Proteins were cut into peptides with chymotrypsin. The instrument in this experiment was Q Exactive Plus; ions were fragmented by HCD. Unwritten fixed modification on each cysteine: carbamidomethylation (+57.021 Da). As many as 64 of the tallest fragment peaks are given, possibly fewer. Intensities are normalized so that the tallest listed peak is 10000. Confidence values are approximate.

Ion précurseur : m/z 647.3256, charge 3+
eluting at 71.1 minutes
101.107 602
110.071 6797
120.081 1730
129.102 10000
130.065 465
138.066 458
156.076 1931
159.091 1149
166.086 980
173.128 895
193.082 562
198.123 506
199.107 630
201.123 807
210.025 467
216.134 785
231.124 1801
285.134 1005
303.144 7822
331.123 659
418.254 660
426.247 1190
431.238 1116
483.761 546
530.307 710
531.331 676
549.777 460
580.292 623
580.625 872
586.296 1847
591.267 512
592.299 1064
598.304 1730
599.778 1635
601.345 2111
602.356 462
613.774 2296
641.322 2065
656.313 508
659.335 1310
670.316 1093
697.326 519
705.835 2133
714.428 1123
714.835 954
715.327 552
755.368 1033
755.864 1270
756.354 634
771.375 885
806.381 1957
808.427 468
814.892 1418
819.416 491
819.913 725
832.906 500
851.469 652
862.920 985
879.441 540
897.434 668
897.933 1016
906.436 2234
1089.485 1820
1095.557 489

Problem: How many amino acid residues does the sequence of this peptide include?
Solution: Length: 16 residues.

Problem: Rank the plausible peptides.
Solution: KSLTNDWEDHLAVKHF (firm, 99%)

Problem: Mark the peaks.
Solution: 303.14 y2, 110.07 imm(H), 613.77 b10++, 906.44 y15++, 705.84 b12++, 601.35 y5, 641.32 y10++, 806.38 y13++, 1089.49 b9, 120.08 imm(F), 659.34 b6, 755.86 b13++ isotope, 426.25 y7++, 159.09 imm(W), 714.43 y6, 431.24 y3, 670.32 b11++, 755.37 b13++, 897.93 y15-H2O++ isotope, 285.13 y2-H2O, 862.92 y14++, 166.09 y1, 173.13 int. SL-CO, 201.12 int. SL, 216.13 b2, 819.91 b14++ isotope, 530.31 y4, 897.43 y15-H2O++, 331.12 int. TND, 199.11 b2-NH3, 101.11 a1, 483.76 y8++, 697.33 b12-NH3++, 198.12 b2-H2O, 819.42 b14++, 1095.56 y9

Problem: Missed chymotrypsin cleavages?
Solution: 3, located after L3, W7 and L11.